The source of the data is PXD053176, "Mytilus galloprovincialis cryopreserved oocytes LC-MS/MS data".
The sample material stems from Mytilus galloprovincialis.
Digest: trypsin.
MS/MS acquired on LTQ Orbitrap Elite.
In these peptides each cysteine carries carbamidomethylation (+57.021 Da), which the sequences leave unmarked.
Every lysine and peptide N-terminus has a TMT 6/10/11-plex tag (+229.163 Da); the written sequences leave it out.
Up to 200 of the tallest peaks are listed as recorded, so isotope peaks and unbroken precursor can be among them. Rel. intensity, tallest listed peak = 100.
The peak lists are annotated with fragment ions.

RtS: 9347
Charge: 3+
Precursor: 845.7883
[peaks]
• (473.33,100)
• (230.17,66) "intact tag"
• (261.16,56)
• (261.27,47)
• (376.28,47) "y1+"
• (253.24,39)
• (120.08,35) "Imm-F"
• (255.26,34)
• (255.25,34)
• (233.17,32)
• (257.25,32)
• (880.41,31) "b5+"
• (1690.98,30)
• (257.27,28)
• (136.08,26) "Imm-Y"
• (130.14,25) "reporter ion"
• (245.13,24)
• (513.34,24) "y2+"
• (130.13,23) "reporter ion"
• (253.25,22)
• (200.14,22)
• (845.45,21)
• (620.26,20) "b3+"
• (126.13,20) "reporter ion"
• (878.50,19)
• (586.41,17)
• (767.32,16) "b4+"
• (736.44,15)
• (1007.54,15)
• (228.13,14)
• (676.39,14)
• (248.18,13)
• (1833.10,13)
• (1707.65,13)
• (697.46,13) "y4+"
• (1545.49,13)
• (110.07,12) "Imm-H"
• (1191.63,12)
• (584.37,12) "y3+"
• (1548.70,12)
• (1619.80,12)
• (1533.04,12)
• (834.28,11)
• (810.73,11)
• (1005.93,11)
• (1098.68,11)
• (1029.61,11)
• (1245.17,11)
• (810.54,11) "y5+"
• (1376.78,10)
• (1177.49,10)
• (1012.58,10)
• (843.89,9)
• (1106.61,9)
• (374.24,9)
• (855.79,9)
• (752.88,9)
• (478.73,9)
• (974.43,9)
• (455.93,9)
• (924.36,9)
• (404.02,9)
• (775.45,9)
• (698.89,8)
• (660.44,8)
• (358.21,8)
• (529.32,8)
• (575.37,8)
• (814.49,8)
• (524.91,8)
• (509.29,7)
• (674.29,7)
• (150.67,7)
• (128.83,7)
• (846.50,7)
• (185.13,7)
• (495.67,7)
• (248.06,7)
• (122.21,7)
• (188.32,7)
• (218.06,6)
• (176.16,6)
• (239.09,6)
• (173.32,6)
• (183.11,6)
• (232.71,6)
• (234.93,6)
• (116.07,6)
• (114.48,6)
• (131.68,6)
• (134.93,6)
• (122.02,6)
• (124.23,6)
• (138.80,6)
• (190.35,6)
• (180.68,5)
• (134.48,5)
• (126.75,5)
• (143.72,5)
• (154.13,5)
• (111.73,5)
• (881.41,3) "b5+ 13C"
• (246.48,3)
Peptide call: CDDFLQNYNLNVIIAHK
Estimated confidence: 0.99
Mods: only the fixed ones
Stretches of unproven order: C1-D3, Q6-V12